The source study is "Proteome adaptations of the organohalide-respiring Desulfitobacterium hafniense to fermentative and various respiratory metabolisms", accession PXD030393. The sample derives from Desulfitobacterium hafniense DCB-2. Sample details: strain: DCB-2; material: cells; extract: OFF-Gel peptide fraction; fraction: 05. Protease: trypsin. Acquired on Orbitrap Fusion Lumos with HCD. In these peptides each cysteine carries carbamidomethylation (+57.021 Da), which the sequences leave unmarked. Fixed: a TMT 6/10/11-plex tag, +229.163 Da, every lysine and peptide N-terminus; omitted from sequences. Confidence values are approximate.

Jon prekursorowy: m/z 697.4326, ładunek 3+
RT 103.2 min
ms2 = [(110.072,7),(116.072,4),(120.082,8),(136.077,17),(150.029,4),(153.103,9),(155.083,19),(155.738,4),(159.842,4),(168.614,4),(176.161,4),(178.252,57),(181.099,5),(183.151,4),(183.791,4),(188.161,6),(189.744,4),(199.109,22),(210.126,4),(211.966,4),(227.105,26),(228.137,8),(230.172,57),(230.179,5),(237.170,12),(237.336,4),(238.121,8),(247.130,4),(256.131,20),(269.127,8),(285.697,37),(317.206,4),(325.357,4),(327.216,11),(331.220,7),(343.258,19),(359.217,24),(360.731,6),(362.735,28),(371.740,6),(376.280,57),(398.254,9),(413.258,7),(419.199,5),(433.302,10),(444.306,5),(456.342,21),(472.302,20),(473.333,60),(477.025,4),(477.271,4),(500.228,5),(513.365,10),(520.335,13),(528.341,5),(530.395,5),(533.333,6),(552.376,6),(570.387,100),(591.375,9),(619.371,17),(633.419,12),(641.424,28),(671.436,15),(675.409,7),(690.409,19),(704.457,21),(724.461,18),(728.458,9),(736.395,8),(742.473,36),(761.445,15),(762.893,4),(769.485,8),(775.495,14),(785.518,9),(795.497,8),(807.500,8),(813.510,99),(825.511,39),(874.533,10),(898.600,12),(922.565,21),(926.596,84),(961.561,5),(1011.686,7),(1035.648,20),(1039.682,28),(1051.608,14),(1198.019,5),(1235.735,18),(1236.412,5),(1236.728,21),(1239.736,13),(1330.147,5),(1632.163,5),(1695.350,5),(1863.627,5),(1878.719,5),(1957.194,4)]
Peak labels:
570.39 y3
813.51 b6
926.60 b7
473.33 y2
230.17 intact tag
376.28 y1
825.51 y6
285.70 y3^2
742.47 b5
1039.68 b8
641.42 b4
227.11 internal-PE
199.11 internal-TP
456.34 b2
256.13 internal-PGT
343.26 b1
155.08 internal-PG
724.46 b5-H2O
671.44 y4
1051.61 y8
237.17 y2^2
898.60 a7
327.22 y4-H2O^2
513.37 b3
728.46 y5
785.52 a6
795.50 b6-H2O
238.12 internal-PGT-H2O
807.50 y6-H2O
1011.69 a8
413.26 y6^2
552.38 y3-H2O
181.10 internal-TP-H2O
Possible identities: {"LIGQTALLPEPGTPPK": "almost certain, 99%"}
Formula: C91[13C]8H166N20[15N]2O26
Theoretical neutral mass: 2089.2553 Da
Mass error: +9.9 ppm
Explained intensity: 59%
Protein's organism: Desulfitobacterium hafniense
Observed mass: 2089.276 Da
Residues whose order the peaks leave open: P9-E10